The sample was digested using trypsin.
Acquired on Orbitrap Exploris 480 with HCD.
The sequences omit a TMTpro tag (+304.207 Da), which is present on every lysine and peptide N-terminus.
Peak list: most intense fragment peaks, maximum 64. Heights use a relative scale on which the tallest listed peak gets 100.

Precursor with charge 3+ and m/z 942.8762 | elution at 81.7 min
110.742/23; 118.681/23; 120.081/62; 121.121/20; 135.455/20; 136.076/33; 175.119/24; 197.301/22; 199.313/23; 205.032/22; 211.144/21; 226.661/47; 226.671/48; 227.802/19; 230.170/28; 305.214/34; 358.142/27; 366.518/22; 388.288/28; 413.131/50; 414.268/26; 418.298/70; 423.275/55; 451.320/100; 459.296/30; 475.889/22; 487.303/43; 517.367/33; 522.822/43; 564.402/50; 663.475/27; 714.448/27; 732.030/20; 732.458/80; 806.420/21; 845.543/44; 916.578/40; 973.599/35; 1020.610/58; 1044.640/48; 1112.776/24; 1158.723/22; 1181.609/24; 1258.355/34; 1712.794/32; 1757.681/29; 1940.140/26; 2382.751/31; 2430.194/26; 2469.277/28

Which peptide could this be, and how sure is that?
LVAGSLAGAIAQSSIYPMEVLK
Probability correct: 0.99

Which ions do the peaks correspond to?
451.320: y1+
564.402: y2+
663.475: y3+
1020.610: y6+
418.298: b1+
517.367: b2+
732.458: b5+
845.543: b6+
916.578: b7+
973.599: b8+
1044.640: b9+
714.448: b5-H2O+
358.142: int PME
136.076: imm(Y)
305.214: cleaved tag

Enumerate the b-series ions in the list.
b1, b2, b5, b6, b7, b8 and b9.

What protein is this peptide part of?
Mitochondrial adenyl nucleotide antiporter SLC25A25 (SLC25A25, Q6KCM7), residues 284 to 305.